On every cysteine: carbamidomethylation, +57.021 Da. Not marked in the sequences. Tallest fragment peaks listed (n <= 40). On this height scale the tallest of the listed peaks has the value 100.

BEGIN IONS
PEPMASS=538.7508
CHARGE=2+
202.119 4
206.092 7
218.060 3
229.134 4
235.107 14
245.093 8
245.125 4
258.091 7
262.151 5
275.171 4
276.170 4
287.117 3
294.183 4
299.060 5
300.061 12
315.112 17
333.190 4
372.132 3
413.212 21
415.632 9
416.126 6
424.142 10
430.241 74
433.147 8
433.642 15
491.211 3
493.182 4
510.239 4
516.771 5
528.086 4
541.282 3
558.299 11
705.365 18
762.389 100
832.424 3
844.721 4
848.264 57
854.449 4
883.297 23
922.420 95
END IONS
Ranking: {"GPCGFQPASR": "99%"}
PTMs: only the fixed ones | Chemical formula: C45H69N15O14S | Calculated monoisotopic mass: 1075.4869 Da | Intensity explained: 63% | Bond coverage: 8 of 9 | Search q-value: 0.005 | Protein match: Transcriptional regulator protein Pur-beta (PURB, Q96QR8) | Taxon: Homo sapiens | Peptide ends: one end was not made by the enzyme | Residues whose order the peaks leave open: S9-R10
Identified fragments: 762.389 (y7), 922.420 (y8), 430.241 (y4), 413.212 (y4-NH3), 705.365 (y6), 315.112 (b3), 558.299 (y5), 258.091 (internal PC), 262.151 (y2), 493.182 (internal CGFQ), 510.239 (y9²⁺), 245.125 (y2-NH3), 333.190 (y3), 287.117 (a3), 218.060 (internal CG), 372.132 (b4)

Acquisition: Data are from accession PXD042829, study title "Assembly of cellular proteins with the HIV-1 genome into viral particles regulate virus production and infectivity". The sample was sourced from Homo sapiens. Sample conditions: strain: Jurkat Flp-In T-REx; material: GFP-trap immunoprecipitate from cell lysate. Digestion was done with trypsin. Instrument: Q Exactive. These are deconvoluted peaks, so an ion of higher charge, the precursor included, can appear at its 1+ m/z.